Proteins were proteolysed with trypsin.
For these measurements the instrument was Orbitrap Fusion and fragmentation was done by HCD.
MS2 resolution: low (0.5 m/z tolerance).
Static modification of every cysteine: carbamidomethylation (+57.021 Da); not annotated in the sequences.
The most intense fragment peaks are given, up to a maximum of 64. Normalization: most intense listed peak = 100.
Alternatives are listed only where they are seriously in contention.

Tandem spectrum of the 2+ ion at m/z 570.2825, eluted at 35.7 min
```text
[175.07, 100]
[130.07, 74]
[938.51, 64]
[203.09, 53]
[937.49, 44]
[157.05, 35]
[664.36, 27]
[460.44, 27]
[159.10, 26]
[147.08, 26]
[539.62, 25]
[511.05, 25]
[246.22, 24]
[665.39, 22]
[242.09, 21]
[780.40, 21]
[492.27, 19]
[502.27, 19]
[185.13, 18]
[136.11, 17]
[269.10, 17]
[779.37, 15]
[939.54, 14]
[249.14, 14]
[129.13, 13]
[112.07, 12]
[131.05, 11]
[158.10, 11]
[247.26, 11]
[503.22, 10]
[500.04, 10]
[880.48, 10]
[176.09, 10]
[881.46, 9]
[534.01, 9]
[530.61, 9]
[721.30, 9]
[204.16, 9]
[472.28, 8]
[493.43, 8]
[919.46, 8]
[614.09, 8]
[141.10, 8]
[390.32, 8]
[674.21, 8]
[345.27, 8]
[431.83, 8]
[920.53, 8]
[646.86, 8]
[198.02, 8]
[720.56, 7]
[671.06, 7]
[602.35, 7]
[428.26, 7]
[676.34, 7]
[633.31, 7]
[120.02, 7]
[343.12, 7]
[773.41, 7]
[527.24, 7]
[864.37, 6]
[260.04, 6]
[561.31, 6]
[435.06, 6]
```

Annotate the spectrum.
y1 +K 147.08, y2 +V 246.22, y3 +V 345.27, y4 +F 492.27, y6 +GD 664.36, y7 +D 779.37, y7^2 390.32, y8 +T 880.48, y9 +G 937.49, b2 +TT 203.09, b3 +G 260.04, y1-H2O 129.13, y1-NH3 130.07, y8-H2O^2 431.83, y9-H2O 919.46, b2-H2O 185.13, b3-H2O 242.09, b4-H2O 343.12, a2 175.07, parent-H2O^2 561.31, imm. F 120.02, y4 isotope 493.43

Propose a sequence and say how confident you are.
TTGTDGDFVVK
Reliability: confident
Alternatives: none in contention

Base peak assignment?
What appears at m/z 175.07 is a2, namely the first 2 residues (TT), charge 1+, minus CO.

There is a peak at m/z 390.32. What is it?
It is y7^2 at m/z 390.32: the last 7 residues (DGDFVVK), charge 2+.